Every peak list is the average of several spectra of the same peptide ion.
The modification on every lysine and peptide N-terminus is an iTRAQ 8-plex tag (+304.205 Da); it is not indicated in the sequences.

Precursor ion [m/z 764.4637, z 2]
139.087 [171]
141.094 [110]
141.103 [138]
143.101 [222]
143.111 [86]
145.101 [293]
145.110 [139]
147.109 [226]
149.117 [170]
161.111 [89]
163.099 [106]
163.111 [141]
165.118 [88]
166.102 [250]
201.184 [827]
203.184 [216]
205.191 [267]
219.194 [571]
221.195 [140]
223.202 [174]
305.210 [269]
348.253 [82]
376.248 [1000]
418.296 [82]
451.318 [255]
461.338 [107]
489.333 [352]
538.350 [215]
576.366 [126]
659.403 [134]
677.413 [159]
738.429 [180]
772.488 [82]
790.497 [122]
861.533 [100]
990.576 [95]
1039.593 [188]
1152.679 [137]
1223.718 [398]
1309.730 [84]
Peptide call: AISTIAESK
Reliability: secure
Mods: only the fixed ones
Chemical formula: C53[13C]14H118N16[15N]2O21
Matched intensity: 42%
Source protein: Glutamate decarboxylase alpha (gadA, P69908)
Protein positions: 22-30
Taxon: Escherichia coli
Residues the ladder does not order: none
Annotation:
- 305.21: intact tag
- 348.25: a1
- 376.25: b1
- 451.32: y1
- 461.34: a2
- 489.33: b2
- 538.35: y2
- 576.37: b3
- 659.40: b4-H2O
- 677.41: b4
- 738.43: y4
- 772.49: b5-H2O
- 790.50: b5
- 861.53: b6
- 990.58: b7
- 1039.59: y7
- 1152.68: y8

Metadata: Sample source (organism): Escherichia coli. The peptide ions were fragmented by HCD.